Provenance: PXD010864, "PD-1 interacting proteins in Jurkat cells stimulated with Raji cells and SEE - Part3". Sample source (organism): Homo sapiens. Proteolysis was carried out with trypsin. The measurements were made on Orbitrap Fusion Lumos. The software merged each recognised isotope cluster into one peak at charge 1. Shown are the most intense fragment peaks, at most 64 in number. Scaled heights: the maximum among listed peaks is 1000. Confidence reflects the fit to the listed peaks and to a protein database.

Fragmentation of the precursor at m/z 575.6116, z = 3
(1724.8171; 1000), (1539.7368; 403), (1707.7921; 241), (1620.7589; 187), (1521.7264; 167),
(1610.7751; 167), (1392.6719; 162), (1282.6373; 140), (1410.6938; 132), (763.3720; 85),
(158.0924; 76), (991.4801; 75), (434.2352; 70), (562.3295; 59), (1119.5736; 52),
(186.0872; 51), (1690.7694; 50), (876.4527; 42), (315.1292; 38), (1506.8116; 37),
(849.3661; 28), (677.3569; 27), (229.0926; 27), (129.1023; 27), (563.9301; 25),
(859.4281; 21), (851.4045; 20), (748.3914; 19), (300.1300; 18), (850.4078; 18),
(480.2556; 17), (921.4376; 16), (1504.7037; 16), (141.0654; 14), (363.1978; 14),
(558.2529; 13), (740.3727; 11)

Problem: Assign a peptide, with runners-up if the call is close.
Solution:
1. NAEQYKDQADKASTR	0.99

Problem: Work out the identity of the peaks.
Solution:
m/z 363.1978: y3
m/z 434.2352: y4
m/z 562.3295: y5
m/z 677.3569: y6
m/z 748.3914: y7
m/z 876.4527: y8
m/z 991.4801: y9
m/z 1119.5736: y10
m/z 1282.6373: y11
m/z 1410.6938: y12
m/z 1539.7368: y13
m/z 1610.7751: y14
m/z 186.0872: b2
m/z 315.1292: b3
m/z 849.3661: b7
m/z 859.4281: y8-NH3
m/z 1521.7264: y13-H2O
m/z 158.0924: a2
m/z 1724.8171: prec